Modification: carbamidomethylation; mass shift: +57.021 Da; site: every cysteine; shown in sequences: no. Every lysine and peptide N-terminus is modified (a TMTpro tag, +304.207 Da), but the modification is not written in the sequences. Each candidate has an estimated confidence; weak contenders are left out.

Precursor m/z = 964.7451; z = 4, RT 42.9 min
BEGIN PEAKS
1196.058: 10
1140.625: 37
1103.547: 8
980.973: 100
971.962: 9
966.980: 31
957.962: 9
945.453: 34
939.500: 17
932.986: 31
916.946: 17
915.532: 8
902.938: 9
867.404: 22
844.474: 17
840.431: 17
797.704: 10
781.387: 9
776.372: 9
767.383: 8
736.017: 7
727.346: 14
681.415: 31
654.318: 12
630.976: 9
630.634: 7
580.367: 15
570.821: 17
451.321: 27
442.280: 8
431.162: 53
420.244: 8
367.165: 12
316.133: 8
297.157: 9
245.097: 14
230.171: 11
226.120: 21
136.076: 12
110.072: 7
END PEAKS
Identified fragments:
- 451.321: y1 +K
- 580.367: y2 +E
- 681.415: y3 +T
- 844.474: y4 +Y
- 1140.625: y8
- 570.821: y8^2
- 420.244: b1 +D
- 727.346: b3 +CF
- 840.431: b4 +I
- 939.500: b5 +V
- 781.387: b10^2
- 867.404: b12^2 +GD
- 916.946: b13^2 +V
- 945.453: b14^2 +G
- 630.634: b14^3
- 980.973: b15^2 +A
- 654.318: b15^3
- 1196.058: b19^2
- 797.704: b19^3
- 971.962: b15-H2O^2
- 226.120: int(GAP)
- 245.097: int(PM(ox))
- 297.157: int(PGAA)
- 316.133: int(APM(ox))
- 431.162: int(PM(ox)AD)
- 110.072: imm H
- 136.076: imm Y
ID: DCFIVYQGHHGDVGAPM(ox)ADVILPGAAYTEK, probability 0.99
Modifications: oxidation on M17
Molecular formula: C160[13C]14H265N39[15N]4O51S2
Monoisotopic mass: 3854.9257 Da
Share of listed intensity explained: 78%
Backbone bonds with an ion: 15 of 29
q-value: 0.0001
Neutral mass: 3854.951 Da
Order not shown by the fragments: C2-F3, Y6-H10, G11-D12, P16-D19, V20-L22, P23-A26

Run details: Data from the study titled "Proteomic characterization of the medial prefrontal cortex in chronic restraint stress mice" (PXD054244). Species sampled: Mus musculus. Sample conditions: material: medial prefrontal cortex. Digested with trypsin. Spectra were acquired on Orbitrap Fusion Lumos.